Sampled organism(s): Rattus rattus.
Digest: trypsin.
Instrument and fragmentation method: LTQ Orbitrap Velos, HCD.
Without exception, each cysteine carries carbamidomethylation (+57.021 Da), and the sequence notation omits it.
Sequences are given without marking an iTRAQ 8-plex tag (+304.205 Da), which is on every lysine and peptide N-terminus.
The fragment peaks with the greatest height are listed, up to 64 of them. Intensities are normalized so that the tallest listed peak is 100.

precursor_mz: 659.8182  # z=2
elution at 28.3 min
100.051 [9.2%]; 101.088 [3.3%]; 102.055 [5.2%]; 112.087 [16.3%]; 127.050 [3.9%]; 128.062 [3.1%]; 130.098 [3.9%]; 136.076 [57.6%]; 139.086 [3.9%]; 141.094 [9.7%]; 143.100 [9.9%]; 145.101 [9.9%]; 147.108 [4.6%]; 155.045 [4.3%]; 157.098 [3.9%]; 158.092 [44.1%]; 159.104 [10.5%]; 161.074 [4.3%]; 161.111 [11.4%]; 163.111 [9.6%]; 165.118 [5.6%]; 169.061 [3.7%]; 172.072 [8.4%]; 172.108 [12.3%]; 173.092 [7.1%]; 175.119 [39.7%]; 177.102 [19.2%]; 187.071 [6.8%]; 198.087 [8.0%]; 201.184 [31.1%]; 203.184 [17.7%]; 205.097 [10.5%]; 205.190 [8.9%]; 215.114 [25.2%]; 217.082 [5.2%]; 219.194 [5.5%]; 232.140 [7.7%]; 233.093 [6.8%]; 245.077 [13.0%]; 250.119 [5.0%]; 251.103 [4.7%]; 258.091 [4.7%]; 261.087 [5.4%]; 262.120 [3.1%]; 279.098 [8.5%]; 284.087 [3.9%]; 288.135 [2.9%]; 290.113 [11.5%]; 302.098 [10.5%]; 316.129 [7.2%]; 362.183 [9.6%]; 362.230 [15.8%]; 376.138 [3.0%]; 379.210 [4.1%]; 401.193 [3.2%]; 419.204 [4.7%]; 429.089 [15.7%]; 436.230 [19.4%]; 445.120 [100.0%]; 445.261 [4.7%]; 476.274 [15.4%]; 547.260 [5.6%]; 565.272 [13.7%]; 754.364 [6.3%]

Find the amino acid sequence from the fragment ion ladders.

For the precursor at m/z 659.8182 in charge state 2+, the neutral mass is 1317.622 Da.

Beginning at water plus a proton (19.018), read the y ions from the C-terminus:
y1 175.119: +156.101 = R
y2 232.140: +57.021 = G
y3 379.210: +147.070 = F
y4 436.230: +57.020 = G
y5 565.272: +129.042 = E
Difference between MH+ and the last y ion: 753.36 = a gap that this step does not resolve

From a start of one proton (1.007), the b ions read from the N-terminal end:
b1 362.230: +361.223 = G with the terminal +304.21
b2 476.274: +114.044 = N
b4 754.364: +278.090 = a gap that could be D + Y, or F + M, or M + M(+15.99)

Reading, N- to C-terminus: GN{278.090}EGFGR (unresolved stretches are given as masses).

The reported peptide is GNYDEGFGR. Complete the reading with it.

Gap 278.090 -> YD (278.090)
The peptide's calculated mass is 1317.626 Da.

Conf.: very high, 99%
What each peak is: 102.055: E immonium; 112.087: R-NH3 immonium; 136.076: Y immonium; 158.092: y1-NH3; 175.119: y1; 215.114: y2-NH3; 232.140: y2; 262.120: internal GFG; 284.087: internal DEG-H2O; 302.098: internal DEG; 362.183: y3-NH3; 362.230: b1; 379.210: y3; 419.204: y4-NH3; 436.230: y4; 476.274: b2; 547.260: y5-H2O; 565.272: y5; 754.364: b4